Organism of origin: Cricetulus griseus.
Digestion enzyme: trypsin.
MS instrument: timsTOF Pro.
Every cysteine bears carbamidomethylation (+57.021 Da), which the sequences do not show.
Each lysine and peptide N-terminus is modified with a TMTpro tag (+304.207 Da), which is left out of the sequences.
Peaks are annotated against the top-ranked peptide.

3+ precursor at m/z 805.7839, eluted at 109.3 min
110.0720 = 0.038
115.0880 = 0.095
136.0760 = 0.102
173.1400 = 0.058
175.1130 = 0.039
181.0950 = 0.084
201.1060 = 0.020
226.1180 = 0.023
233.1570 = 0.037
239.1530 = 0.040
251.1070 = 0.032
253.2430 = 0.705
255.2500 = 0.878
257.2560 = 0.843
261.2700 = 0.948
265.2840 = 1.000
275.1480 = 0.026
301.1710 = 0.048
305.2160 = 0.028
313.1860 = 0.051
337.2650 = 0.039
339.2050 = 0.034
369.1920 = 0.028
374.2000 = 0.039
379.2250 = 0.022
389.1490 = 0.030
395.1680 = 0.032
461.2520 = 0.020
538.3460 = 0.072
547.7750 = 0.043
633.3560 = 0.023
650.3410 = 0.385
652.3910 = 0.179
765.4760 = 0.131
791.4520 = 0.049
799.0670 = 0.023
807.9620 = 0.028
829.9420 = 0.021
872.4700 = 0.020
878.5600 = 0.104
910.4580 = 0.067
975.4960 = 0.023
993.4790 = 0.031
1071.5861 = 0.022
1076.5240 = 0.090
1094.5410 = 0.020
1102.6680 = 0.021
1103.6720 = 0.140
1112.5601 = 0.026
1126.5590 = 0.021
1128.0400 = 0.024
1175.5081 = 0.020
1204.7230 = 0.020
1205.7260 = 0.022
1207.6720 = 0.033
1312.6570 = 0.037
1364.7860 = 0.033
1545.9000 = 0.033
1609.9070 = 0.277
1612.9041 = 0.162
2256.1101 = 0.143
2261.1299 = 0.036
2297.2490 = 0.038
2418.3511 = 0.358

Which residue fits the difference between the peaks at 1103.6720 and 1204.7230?
The distance between the peaks is 101.0510, which fits the residue mass of threonine (T), 101.0477.

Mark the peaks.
{"650.3410": "b4", "652.3910": "y3", "1103.6720": "y7", "765.4760": "y4", "878.5600": "y5", "136.0760": "imm Y", "538.3460": "y2", "910.4580": "b6", "1312.6570": "b10", "993.4790": "b7-H2O", "305.2160": "tag ion", "1112.5601": "b8", "1205.7260": "y8 M+1", "1094.5410": "b8-H2O", "1204.7230": "y8"}

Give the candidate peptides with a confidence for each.
SGSNPYTTVTPQIINSK, firm, 99%